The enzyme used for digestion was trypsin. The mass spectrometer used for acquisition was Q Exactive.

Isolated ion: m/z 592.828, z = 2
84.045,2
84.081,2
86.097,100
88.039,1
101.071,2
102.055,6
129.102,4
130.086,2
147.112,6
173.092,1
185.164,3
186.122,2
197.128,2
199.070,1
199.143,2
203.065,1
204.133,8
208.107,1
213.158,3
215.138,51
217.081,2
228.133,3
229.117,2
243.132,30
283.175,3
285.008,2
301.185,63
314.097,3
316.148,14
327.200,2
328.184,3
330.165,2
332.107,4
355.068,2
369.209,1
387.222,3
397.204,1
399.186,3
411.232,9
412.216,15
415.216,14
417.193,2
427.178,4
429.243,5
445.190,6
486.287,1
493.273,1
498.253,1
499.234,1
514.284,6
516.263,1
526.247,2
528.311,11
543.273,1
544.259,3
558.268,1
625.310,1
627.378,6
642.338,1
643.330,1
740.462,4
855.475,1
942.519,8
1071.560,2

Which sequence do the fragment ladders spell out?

The neutral mass of the precursor (m/z 592.828, 2+) is 1183.641 Da.

y ladder (C-terminus first), start = water + proton (19.018):
y1 147.112: +128.094 = K
y2 204.133: +57.021 = G
y3 301.185: +97.052 = P
y4 429.243: +128.058 = Q
y5 528.311: +99.068 = V
y6 627.378: +99.067 = V
y7 740.462: +113.084 = L/I
y9 942.519: +202.057 = perhaps D + S (order unknown)
y10 1071.560: +129.041 = E
The whole peptide (MH+) lies 113.09 above the last y ion, matching L/I

b-ion ladder, read starting at the N-terminus, from a single proton (1.007):
b2 243.132: +242.125 = perhaps E + L/I, or K + N (order unknown)
b3 330.165: +87.033 = S
b4 445.190: +115.025 = D
b5 558.268: +113.078 = L/I

Calculated mass 1183.645 Da; matched peptide IESDLVVQPGK. Caveat: nothing in these steps tells L from I.

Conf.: secure
Interpreted peaks:
84.045 → imm. E-H2O
84.081 → imm. K-NH3
86.097 → imm. L/I
88.039 → imm. D
101.071 → imm. Q
102.055 → imm. E
129.102 → y1-H2O
130.086 → y1-NH3
147.112 → y1
185.164 → LV-CO internal
186.122 → y2-H2O
199.070 → ES-H2O internal
199.143 → VV internal
203.065 → SD internal
204.133 → y2
213.158 → LV internal
215.138 → a2
217.081 → ES internal
228.133 → VQ internal
229.117 → DL internal
243.132 → b2
283.175 → y3-H2O
301.185 → y3
314.097 → ESD-H2O internal
316.148 → SDL internal
327.200 → VVQ internal
328.184 → DLV internal
330.165 → b3
332.107 → ESD internal
411.232 → y4-H2O
412.216 → y4-NH3
415.216 → SDLV internal
417.193 → a4
427.178 → b4-H2O
429.243 → y4
445.190 → b4
528.311 → y5
558.268 → b5
627.378 → y6
740.462 → y7
942.519 → y9
1071.560 → y10